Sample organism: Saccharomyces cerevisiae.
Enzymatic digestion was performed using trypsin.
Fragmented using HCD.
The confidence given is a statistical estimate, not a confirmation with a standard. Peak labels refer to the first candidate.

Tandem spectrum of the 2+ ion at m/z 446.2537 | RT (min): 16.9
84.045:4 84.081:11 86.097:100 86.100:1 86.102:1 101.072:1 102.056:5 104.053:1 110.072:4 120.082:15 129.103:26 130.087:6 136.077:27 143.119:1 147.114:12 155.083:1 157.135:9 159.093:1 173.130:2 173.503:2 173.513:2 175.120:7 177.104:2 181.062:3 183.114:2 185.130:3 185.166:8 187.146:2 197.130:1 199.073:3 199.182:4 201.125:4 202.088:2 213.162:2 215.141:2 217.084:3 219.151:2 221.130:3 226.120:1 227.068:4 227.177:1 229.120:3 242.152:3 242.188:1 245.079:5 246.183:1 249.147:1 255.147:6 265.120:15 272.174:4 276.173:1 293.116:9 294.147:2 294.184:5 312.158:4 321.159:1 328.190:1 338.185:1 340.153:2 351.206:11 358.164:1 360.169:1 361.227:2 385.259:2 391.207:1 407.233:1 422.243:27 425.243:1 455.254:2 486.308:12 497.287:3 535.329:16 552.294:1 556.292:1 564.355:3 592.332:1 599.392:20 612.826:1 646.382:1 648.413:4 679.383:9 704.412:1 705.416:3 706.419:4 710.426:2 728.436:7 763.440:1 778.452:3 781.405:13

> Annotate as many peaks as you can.
ion	m/z
y1 +R	175.120
y2 +P	272.174
y3 +L	385.259
y4 +T	486.308
y5 +I	599.392
y6 +E	728.436
b2 +YE	293.116
y2-NH3	255.147
y6-H2O	710.426
a2	265.120
IT-CO internal	187.146
IT-H2O internal	197.130
IT internal	215.141
imm(E-H2O)	84.045
imm(L/I)	86.097
imm(E)	102.056
imm(Y)	136.077

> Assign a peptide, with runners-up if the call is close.
YEITLPR - 99%

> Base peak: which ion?
Identity of m/z 86.097: imm(L/I) - the immonium ion of leucine or isoleucine.

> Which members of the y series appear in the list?
y1, y2, y3, y4, y5 and y6.

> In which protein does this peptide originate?
Casein kinase II subunit alpha (CKA1, P15790), residues 300 to 306.

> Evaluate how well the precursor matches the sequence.
The m/z calculates to 446.2504, so the error is +7.5 ppm.